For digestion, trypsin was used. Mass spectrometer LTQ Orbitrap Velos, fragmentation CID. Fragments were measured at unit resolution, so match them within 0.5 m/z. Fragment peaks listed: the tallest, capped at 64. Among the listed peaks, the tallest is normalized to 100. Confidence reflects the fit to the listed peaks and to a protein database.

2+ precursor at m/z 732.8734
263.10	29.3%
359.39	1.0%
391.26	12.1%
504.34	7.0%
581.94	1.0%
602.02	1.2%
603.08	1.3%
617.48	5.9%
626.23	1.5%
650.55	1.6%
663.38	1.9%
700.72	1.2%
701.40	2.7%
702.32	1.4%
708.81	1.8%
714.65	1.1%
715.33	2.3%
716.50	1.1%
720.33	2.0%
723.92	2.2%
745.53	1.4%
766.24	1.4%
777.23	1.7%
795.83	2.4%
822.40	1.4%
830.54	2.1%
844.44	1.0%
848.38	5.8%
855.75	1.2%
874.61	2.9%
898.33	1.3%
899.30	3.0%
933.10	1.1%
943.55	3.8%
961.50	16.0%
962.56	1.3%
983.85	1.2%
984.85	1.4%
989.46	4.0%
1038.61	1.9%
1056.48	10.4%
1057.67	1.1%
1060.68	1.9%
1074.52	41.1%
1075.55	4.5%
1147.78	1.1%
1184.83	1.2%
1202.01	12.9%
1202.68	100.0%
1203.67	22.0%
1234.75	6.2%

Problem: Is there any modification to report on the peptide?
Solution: The answer is no.

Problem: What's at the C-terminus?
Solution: Phenylalanine, F.

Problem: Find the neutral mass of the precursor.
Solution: Neutral mass: 1463.732 Da; formula: (m/z − 1.00728) × 2.

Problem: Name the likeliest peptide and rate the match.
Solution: MVSSADEGAILKPF
Confidence: 99%
Also possible: nothing close

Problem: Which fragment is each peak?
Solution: 263.10: y2 | 391.26: y3 | 504.34: y4 | 617.48: y5 | 720.33: b7 | 723.92: precursor-H2O²⁺ | 848.38: b9 | 874.61: y8 | 943.55: b10-H2O | 961.50: b10 | 962.56: b10 iso1 | 989.46: y9 | 1056.48: b11-H2O | 1057.67: b11-H2O iso1 | 1074.52: b11 | 1075.55: b11 iso1 | 1202.68: b12 | 1203.67: b12 iso1 | 1234.75: y12

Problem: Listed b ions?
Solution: b7, b9, b10, b11 and b12.